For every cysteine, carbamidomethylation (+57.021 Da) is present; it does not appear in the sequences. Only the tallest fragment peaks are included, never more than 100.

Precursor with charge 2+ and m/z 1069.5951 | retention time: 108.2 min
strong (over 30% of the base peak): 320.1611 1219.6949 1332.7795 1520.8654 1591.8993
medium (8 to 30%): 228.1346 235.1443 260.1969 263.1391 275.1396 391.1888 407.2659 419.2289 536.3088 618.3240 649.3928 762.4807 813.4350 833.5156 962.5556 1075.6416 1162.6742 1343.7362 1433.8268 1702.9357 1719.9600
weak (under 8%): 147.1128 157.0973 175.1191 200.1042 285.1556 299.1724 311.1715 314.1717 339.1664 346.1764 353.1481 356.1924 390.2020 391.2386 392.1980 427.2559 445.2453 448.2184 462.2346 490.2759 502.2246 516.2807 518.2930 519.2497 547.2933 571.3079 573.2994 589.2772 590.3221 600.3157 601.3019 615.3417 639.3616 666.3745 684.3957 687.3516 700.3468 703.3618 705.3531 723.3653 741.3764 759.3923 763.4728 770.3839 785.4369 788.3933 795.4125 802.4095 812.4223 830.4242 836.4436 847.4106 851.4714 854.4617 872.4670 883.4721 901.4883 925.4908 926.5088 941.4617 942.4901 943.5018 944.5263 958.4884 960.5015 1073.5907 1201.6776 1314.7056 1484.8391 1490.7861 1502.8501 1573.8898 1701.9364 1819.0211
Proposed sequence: GVYVQASTLGSLEALLEFLK, 99%
Modified residues: none | Chemical formula: C99H160N22O30 | Share of listed intensity explained: 73% | Bond coverage: 18 of 19 | From protein: Eukaryotic translation initiation factor 5B (EIF5B, O60841) | Residues: 980-999 | Protein's organism: Homo sapiens | Neutral mass: 2137.176 Da | Order taken from the database: G1-V2
Identified fragments: 1219.6949 (y11), 320.1611 (b3), 1520.8654 (y14), 1591.8993 (y15), 1332.7795 (y12), 1433.8268 (y13), 649.3928 (y5), 1719.9600 (y16), 1162.6742 (y10), 536.3088 (y4), 235.1443 (internal VY-CO), 833.5156 (y7), 962.5556 (y8), 419.2289 (b4), 1702.9357 (y16-NH3), 762.4807 (y6), 407.2659 (y3), 228.1346 (internal VQ), 1075.6416 (y9), 618.3240 (b6), 263.1391 (internal VY), 260.1969 (y2), 299.1724 (internal VQA), 147.1128 (y1), 901.4883 (b9-H2O), 788.3933 (b8-H2O), 1502.8501 (y14-H2O), 1573.8898 (y15-H2O), 200.1042 (internal QA), 1201.6776 (y11-H2O), 1819.0211 (y17), 547.2933 (b5), 390.2020 (internal LEF), 705.3531 (b7), 1701.9364 (y16-H2O), 851.4714 (y16-H2O++), 462.2346 (internal YVQA), 687.3516 (b7-H2O), 518.2930 (y4-H2O), 157.0973 (b2), 427.2559 (internal LEAL), 601.3019 (b6-NH3), 600.3157 (b6-H2O), 314.1717 (internal LEA)

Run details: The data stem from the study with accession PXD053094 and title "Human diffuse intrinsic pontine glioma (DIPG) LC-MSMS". Sample species: Homo sapiens. Whole-cell lysates of DIPG cells immunoprecipitated with anti-Flag affinity gel, eluates run on SDS-PAGE, Coomassie-stained bands excised, in-gel digested and analysed by LC-MS/MS on a Q Exactive HF; database search against human UniProt at 1% FDR. Sample details: material: anti-Flag immunoprecipitate from whole-cell lysate; extract: Flag affinity pull-down, SDS-PAGE gel bands. Peptides were generated by digestion with trypsin. Acquisition details: instrument Q Exactive HF, fragmentation HCD.